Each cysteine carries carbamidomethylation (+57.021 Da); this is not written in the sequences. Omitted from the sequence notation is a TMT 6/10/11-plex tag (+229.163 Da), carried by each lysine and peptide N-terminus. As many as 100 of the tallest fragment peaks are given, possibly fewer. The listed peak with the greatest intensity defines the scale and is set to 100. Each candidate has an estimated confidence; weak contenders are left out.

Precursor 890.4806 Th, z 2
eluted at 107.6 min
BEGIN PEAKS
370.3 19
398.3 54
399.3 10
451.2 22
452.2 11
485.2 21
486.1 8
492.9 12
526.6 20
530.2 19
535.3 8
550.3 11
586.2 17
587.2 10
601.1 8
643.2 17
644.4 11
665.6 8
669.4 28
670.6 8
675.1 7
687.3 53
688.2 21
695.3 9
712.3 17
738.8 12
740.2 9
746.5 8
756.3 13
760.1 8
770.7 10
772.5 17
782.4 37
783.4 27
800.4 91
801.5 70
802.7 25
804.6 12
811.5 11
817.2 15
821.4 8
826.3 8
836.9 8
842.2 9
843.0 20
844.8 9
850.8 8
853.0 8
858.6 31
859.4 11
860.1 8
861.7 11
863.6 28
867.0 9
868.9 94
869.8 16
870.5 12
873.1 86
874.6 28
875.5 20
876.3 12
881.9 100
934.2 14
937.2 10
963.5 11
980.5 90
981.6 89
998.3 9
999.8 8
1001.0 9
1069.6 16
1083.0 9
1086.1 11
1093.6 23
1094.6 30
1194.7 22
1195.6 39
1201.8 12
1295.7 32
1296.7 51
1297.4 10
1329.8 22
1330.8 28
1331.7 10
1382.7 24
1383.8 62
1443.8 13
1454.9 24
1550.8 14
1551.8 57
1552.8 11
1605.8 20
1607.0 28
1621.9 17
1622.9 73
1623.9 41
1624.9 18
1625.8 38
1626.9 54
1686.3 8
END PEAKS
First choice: PASTTLPTAMELYR, probability 0.99
Modifications: only the fixed ones
Monoisotopic mass: 1778.9440 Da
Backbone bonds with an ion: 9 of 13
Species: Paratrimastix pyriformis
Precursor neutral mass: 1778.947 Da
Residues whose order the peaks leave open: P1-A2, P7-T8, M10-E11, L12-Y13
Explained peaks:
p-18^2 881.9
b6 800.4
y8 980.5
b2 398.3
b5 687.3
y6 782.4
y11 1295.7
b5-18 669.4
y12 1382.7
y9 1093.6
y10 1194.7
b11 1329.8
y3 451.2
b5 isotope 688.2
b3 485.2
b13 1605.8
a2 370.3
a6 772.5
b4 586.2
b9 1069.6
y8-17 963.5
b2 isotope 399.3
b3 isotope 486.1
b5-18 isotope 670.6

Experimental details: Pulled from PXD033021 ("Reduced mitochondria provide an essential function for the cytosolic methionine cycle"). Sampled organism(s): Paratrimastix pyriformis. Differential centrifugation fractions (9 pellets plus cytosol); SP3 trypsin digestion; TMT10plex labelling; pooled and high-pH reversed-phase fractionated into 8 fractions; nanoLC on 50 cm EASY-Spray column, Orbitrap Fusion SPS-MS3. The sample: material: cells; tmt channels: differential centrifugation subcellular fractions (LOPIT). Proteins were digested with trypsin. Spectra were acquired by CID fragmentation; the instrument was Orbitrap Fusion. MS2 resolution: low (0.5 m/z tolerance).